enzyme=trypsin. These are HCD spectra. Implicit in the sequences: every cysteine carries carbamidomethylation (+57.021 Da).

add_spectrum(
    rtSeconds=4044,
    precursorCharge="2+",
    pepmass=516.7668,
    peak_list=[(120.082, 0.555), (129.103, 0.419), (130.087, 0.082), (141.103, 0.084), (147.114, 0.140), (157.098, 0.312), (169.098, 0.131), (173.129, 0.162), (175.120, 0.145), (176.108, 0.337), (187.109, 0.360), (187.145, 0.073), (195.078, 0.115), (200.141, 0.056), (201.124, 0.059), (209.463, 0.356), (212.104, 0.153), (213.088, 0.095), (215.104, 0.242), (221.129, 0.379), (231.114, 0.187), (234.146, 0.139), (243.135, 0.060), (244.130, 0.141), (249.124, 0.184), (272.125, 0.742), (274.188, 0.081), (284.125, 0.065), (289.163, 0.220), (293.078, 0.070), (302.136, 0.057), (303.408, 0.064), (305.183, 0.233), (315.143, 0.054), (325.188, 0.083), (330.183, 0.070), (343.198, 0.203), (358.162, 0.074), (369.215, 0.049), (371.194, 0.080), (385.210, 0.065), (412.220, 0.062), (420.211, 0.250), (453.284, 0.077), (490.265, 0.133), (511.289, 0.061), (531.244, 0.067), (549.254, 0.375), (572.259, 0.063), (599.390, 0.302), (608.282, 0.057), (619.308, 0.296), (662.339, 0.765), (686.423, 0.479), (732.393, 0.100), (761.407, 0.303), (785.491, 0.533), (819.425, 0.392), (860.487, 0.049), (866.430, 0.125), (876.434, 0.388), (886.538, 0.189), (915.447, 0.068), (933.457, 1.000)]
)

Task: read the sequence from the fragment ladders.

The neutral mass calculated from the precursor m/z 516.7668 and charge 2+ is 1031.519 Da.

y ions, from the C-terminus, starting at water plus a proton (19.018):
y1 147.114: +128.096 = K
y2 234.146: +87.032 = S
y3 305.183: +71.037 = A
y4 420.211: +115.028 = D
y5 549.254: +129.043 = E
y6 662.339: +113.085 = L/I
y7 761.407: +99.068 = V
y8 876.434: +115.027 = D
y9 933.457: +57.023 = G
The gap from the last y ion to the whole peptide (MH+) is 99.07, which corresponds to V

Here is the b series, read from the N-terminus and starting from a proton (1.007):
b(n) 157.098: +156.091 = a gap that fits R, or G + V (order open)
b(n) 272.125: +115.027 = D
b(n) 371.194: +99.069 = V

The matched sequence, VGDVLEDASK, has a theoretical mass of 1031.514 Da. The masses do not tell L from I, so that choice is not read from the ladders.

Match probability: 99%
Ion assignments: 129.103 = a2; 130.087 = y1-NH3; 147.114 = y1; 157.098 = b2; 234.146 = y2; 243.135 = LE internal; 244.130 = a3; 272.125 = b3; 305.183 = y3; 343.198 = a4; 358.162 = LED internal; 371.194 = b4; 385.210 = GDVL internal; 420.211 = y4; 531.244 = y5-H2O; 549.254 = y5; 662.339 = y6; 761.407 = y7; 876.434 = y8; 915.447 = y9-H2O; 933.457 = y9
Likely interfering peptide: VDSLESEVR (2+, m/z 517.26): 175.120 = y1; 215.104 = b2; 274.188 = y2; 302.136 = b3; 490.265 = y4; 619.308 = y5; 732.393 = y6; 819.425 = y7